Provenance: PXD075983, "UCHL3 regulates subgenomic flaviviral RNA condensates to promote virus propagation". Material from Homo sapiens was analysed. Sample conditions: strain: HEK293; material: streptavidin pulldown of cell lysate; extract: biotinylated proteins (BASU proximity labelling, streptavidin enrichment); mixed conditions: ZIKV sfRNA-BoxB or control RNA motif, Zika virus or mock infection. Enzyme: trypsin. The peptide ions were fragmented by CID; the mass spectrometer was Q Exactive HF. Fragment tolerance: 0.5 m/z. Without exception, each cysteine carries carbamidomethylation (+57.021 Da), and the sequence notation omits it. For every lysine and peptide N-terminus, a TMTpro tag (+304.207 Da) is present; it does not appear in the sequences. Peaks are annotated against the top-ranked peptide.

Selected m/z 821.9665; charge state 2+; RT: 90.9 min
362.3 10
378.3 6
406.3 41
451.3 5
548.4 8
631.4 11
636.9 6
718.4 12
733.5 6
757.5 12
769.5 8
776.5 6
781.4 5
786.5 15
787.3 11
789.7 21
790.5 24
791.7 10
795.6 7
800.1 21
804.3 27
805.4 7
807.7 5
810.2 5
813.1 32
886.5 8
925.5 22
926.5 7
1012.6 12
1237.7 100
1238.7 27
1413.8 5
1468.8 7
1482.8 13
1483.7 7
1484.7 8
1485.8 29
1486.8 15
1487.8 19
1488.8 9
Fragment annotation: y11 = 1237.7; b1 = 406.3; precursor-H2O^2 = 813.1; y11 isotope = 1238.7; y8 = 925.5; y6 = 757.5; b4 = 718.4; y9 = 1012.6; b3 = 631.4; b6 = 886.5; y8 isotope = 926.5; b11 = 1468.8; a1 = 378.3
Peptide call: TPQSPAPCVLLR
Conf.: 0.90
Monoisotopic mass: 1641.9197 Da | Intensity explained: 49% | Bond coverage: 5 of 11 | Organism: Homo sapiens | Measured neutral mass: 1641.918 Da | Order not fixed by the main ion series: P2-Q3, P5-A6, P7-L11